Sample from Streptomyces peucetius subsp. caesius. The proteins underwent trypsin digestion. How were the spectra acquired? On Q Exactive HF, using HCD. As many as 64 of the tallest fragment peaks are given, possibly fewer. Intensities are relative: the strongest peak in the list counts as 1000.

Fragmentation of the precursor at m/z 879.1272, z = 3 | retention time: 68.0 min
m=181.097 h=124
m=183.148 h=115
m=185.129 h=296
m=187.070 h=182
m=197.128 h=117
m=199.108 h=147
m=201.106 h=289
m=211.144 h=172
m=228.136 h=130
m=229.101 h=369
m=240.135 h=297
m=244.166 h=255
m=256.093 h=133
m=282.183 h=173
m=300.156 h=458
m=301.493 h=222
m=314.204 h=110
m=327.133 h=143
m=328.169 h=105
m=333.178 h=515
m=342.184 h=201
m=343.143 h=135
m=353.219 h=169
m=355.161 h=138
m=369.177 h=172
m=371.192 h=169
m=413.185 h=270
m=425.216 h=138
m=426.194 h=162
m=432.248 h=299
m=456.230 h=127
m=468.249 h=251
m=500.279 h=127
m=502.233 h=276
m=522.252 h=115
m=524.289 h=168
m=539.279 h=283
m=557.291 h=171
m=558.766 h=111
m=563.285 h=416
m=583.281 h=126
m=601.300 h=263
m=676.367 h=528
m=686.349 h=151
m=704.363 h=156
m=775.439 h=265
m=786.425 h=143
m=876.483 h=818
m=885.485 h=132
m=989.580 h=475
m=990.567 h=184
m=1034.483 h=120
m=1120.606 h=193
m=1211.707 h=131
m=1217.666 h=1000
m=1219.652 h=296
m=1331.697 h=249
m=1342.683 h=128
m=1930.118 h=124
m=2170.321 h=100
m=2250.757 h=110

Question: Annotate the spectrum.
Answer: 333.178 = y3+ +GEK, 432.248 = y4+ +V, 563.285 = y5+ +M, 676.367 = y6+ +L, 775.439 = y7+ +V, 876.483 = y8+ +T, 989.580 = y9+ +I, 1120.606 = y10+ +M, 1217.666 = y11+ +P, 1331.697 = y12+ +N, 185.129 = b2+ +IA, 300.156 = b3+ +D, 371.192 = b4+ +A, 557.291 = b6+ +SV, 704.363 = b7+ +F, 539.279 = b6-H2O+, 686.349 = b7-H2O+, 181.097 = internal PT-H2O, 187.070 = internal AD, 199.108 = internal PT, 201.106 = internal PM-CO, 229.101 = internal PM, 342.184 = internal PMI, 343.143 = internal NPM, 456.230 = internal NPMI, 502.233 = internal PTMTA, 601.300 = internal PTMTAV

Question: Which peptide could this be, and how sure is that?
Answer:
  IADASVFPTMTAVNPMITVLMVGEK (0.99)

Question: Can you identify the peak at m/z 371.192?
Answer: m/z 371.192 is due to b4+, that is, the first 4 residues (IADA), charge 1+.